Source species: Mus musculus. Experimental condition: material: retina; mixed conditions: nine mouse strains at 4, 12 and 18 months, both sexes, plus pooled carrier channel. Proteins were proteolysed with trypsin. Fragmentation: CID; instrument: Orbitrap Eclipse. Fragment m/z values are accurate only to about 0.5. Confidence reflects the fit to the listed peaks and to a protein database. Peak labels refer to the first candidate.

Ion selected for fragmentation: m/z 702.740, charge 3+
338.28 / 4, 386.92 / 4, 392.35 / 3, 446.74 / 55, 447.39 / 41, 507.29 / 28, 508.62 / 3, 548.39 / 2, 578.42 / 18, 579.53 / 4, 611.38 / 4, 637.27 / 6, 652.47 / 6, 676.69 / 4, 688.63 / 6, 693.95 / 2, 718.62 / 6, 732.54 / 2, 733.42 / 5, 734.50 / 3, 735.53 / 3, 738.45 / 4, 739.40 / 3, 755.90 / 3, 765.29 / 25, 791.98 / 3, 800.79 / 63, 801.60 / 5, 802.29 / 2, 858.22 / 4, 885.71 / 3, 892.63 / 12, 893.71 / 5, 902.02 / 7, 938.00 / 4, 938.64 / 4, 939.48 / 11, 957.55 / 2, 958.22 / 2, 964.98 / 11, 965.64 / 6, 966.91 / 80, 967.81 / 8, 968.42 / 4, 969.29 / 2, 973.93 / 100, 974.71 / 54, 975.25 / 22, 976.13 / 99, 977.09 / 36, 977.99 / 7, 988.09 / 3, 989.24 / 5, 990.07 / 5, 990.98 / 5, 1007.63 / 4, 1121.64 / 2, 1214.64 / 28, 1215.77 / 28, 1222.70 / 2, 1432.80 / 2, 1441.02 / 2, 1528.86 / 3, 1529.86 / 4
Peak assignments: y5 892.63, y5(2+) 446.74, y6 1007.63, y8(2+) 611.38, y11 1528.86, y11(2+) 765.29, y12(2+) 800.79, y13(2+) 858.22, b1 392.35, b2 507.29, b3 578.42, b6 885.71, b9 1214.64, b13(2+) 966.91, b3 iso1 579.53, y5 iso1 893.71
Interpretation: [TMTpro]-SDAPPLTLDGIK[TMTpro]DR
Confidence: confident, 99%
Modified residues: a TMTpro tag on the N-terminus and a TMTpro tag on K12; Calculated monoisotopic mass: 2105.1978 Da; Explained intensity: 38%; Bond coverage: 7 of 13; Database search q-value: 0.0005; Taxon: Mus musculus; Specificity: one end was not made by the enzyme; Order not fixed by the main ion series: P4-L6, T7-L8, G10-D13